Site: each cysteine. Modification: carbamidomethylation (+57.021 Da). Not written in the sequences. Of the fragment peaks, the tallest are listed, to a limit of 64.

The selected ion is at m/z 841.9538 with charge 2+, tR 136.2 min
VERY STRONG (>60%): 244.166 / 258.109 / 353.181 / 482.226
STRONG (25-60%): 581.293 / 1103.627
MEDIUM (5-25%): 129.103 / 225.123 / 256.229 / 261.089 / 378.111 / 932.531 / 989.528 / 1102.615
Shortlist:
1. (pyro)-QLQEVLFEDLQLPK, 90%
Modified residues: cyclisation to pyroglutamate on the N-terminus
Molecular formula: C78H123N17O24
Theoretical neutral mass: 1681.8927 Da
Bonds covered: 6 of 13
Source protein: DNA polymerase I (polA, A0A4Y4B5C0)
Position in protein: 533-546
Precursor neutral mass: 1681.893 Da
Stretches of unproven order: Q1-L2, F7-L12, P13-K14
Ions assigned: 129.10 -> y1-H2O; 225.12 -> b2; 244.17 -> y2; 258.11 -> int QE; 353.18 -> b3; 482.23 -> b4; 581.29 -> b5; 989.53 -> y8; 1102.62 -> y9

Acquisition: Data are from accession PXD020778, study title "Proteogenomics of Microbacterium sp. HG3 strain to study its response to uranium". Species sampled: Microbacterium sp. Conditions of this sample: strain: HG3. Digest: trypsin. The peptides were measured on Q Exactive HF.